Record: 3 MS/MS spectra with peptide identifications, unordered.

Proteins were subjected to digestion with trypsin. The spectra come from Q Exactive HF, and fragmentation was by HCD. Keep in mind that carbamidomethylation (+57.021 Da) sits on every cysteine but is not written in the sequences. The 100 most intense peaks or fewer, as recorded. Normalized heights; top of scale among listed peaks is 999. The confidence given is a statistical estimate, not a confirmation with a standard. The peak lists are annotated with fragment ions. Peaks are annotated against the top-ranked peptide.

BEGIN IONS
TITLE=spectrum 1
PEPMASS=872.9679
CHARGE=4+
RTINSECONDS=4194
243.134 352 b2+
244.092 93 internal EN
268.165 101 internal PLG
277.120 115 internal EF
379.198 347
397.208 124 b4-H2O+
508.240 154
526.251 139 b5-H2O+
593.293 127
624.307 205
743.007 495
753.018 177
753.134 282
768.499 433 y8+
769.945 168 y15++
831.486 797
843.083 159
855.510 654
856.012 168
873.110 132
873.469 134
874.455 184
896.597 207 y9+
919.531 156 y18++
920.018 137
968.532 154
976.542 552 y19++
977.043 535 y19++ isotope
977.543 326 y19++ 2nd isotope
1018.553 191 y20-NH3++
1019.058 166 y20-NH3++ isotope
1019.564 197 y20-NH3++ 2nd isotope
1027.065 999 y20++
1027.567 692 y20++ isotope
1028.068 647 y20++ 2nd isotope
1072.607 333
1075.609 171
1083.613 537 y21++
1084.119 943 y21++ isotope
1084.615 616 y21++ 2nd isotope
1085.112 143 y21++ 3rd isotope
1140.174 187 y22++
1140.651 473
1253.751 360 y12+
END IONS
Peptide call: ELATEFLENYLLTNEGLADVNKDKPLGAVALK
Probability: 90%
Other candidates: none
Backbone bonds with an ion: 10 of 31
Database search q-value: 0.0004
Residues the ladder does not order: E1-L2, A3-Y10, E15-L17, A18-V20, N21-D23, P25-K32

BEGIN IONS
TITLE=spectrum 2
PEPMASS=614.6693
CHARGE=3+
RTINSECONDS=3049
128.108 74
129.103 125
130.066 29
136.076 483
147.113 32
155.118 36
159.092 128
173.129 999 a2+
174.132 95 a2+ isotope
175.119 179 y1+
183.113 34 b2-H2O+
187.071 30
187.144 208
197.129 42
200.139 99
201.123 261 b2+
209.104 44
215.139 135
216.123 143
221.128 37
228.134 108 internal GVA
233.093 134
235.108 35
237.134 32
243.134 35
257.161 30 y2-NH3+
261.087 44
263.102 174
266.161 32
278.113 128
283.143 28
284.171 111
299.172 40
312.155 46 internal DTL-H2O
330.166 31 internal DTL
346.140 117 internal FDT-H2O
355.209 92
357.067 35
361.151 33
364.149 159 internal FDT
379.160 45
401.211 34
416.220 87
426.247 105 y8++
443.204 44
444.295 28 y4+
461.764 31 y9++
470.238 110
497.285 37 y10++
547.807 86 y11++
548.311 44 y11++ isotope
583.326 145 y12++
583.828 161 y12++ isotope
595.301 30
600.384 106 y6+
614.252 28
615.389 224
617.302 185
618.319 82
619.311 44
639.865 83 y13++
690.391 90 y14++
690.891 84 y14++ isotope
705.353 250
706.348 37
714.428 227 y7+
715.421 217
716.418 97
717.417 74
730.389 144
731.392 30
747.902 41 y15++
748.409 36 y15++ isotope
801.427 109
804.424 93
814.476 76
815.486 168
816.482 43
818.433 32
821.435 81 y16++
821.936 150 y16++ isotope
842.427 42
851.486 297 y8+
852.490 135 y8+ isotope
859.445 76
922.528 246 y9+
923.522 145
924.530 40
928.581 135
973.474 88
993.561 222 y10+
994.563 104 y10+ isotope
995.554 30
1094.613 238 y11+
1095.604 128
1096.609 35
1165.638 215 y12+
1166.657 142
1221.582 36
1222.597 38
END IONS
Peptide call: TVFDTLATAAHNGVAVVR
Probability: 99%
Other candidates: none
Backbone bonds with an ion: 13 of 17
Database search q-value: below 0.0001
Residues the ladder does not order: T1-V2, G13-V14, A15-V17

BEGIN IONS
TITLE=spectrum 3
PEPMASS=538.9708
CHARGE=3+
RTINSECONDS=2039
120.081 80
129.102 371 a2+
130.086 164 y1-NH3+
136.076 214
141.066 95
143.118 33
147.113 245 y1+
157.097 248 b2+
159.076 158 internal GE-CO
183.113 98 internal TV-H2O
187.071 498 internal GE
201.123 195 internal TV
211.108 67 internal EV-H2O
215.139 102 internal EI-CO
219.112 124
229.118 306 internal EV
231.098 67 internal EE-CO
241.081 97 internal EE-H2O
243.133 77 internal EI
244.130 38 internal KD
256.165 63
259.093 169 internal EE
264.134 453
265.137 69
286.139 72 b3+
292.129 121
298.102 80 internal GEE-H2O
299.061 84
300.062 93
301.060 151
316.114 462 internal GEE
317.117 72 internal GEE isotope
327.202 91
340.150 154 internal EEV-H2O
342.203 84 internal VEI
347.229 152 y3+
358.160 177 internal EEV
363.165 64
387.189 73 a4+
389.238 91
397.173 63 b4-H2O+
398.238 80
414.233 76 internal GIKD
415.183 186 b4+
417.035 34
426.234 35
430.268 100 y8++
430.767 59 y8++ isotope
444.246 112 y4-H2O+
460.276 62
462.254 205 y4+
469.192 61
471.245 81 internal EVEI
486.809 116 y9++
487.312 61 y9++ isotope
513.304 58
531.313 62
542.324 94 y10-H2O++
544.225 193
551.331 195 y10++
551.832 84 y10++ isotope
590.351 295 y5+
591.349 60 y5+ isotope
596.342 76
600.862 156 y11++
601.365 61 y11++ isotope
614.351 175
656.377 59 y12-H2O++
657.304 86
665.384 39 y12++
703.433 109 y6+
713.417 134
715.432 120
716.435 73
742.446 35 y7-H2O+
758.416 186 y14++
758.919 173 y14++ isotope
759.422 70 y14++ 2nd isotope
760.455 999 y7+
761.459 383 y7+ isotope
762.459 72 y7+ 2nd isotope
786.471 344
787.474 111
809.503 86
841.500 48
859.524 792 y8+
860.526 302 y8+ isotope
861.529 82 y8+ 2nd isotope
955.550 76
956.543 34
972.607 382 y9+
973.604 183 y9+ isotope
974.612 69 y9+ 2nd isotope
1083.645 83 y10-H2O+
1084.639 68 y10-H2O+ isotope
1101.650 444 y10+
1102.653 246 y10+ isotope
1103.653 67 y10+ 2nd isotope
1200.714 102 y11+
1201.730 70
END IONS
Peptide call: VGEEVEIVGIKDTVK
Probability: 99%
Other candidates: none
Backbone bonds with an ion: 13 of 14
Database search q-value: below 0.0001
Residues the ladder does not order: T13-V14